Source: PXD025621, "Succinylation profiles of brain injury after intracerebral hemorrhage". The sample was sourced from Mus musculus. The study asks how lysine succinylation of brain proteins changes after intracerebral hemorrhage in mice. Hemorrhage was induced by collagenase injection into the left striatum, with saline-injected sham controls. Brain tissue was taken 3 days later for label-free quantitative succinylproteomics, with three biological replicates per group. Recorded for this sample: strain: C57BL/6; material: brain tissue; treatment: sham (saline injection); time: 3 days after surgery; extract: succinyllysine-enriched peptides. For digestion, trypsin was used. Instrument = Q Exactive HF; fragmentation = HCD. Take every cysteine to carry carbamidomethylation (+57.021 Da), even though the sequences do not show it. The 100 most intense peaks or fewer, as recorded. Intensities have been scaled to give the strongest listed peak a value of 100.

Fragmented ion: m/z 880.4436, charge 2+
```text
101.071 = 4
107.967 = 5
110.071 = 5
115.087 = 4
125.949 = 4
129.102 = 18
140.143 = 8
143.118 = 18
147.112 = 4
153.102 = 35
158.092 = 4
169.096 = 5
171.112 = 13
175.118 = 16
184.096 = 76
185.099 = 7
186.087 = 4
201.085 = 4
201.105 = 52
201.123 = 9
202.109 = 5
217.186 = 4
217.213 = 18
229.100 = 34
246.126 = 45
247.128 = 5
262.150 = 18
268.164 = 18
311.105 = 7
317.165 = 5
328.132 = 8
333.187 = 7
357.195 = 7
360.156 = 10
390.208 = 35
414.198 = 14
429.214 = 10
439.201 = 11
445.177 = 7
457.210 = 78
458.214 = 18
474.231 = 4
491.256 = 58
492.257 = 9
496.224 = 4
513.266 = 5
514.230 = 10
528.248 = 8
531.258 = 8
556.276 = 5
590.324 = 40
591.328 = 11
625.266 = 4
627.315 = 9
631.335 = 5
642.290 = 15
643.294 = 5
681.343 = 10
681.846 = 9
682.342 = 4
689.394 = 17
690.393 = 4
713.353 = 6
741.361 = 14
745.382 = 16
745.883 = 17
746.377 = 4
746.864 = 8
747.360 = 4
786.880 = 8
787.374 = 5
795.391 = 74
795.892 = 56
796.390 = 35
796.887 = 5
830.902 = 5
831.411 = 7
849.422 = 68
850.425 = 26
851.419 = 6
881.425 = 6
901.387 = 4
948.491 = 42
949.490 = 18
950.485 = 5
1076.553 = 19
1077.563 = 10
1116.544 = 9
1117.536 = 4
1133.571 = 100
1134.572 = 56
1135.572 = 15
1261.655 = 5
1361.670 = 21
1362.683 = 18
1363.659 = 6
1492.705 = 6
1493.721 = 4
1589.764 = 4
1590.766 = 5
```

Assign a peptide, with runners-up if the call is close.
VAPMK(succ)GQVCVVTGASR
Conf.: 99%

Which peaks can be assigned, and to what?
| m/z | ion |
|---|---|
| 175.118 | y1 |
| 262.150 | y2 |
| 333.187 | y3 |
| 390.208 | y4 |
| 491.256 | y5 |
| 590.324 | y6 |
| 689.394 | y7 |
| 849.422 | y8 |
| 948.491 | y9 |
| 1076.553 | y10 |
| 1133.571 | y11 |
| 1361.670 | y12 |
| 681.343 | y12 2+ |
| 746.864 | y13 2+ |
| 1589.764 | y14 |
| 795.391 | y14 2+ |
| 830.902 | y15 2+ |
| 171.112 | b2 |
| 268.164 | b3 |
| 627.315 | b5 |
| 158.092 | y1-NH3 |
| 474.231 | y5-NH3 |
| 831.411 | y8-H2O |
| 1116.544 | y11-NH3 |
| 786.880 | y14-NH3 2+ |
| 153.102 | b2-H2O |
| 741.361 | b14-NH3 2+ |
| 143.118 | a2 |
| 169.096 | internal AP |
| 186.087 | internal GQ |
| 201.105 | internal PM-CO |
| 201.123 | internal VT |
| 229.100 | internal PM |
| 360.156 | internal MK(succ) |
| 414.198 | internal K(succ)GQ |
| 457.210 | internal PMK(succ) |
| 513.266 | internal K(succ)GQV |
| 514.230 | internal PMK(succ)G |
| 528.248 | internal APMK(succ) |
| 642.290 | internal PMK(succ)GQ |
| 101.071 | imm. Q |
| 202.109 | internal PM-CO M+1 |
| 458.214 | internal PMK(succ) M+1 |
| 492.257 | y5 M+1 |
| 591.328 | y6 M+1 |
| 643.294 | internal PMK(succ)GQ M+1 |
| 681.846 | y12 2+ M+1 |
| 682.342 | y12 2+ M+2 |
| 690.393 | y7 M+1 |
| 747.360 | y13 2+ M+1 |
| 795.892 | y14 2+ M+1 |
| 796.390 | y14 2+ M+2 |
| 796.887 | y14 2+ M+3 |
| 850.425 | y8 M+1 |
| 949.490 | y9 M+1 |
| 950.485 | y9 M+2 |
| 1077.563 | y10 M+1 |
| 1134.572 | y11 M+1 |
| 1135.572 | y11 M+2 |
| 1362.683 | y12 M+1 |
| 1590.766 | y14 M+1 |

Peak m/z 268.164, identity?
Ion: b3. m/z: 268.164. Corresponds to the first 3 residues (VAP), charge 1+.

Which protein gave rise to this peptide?
Dehydrogenase/reductase SDR family member 1 (Dhrs1, Q99L04), residues 2 to 17.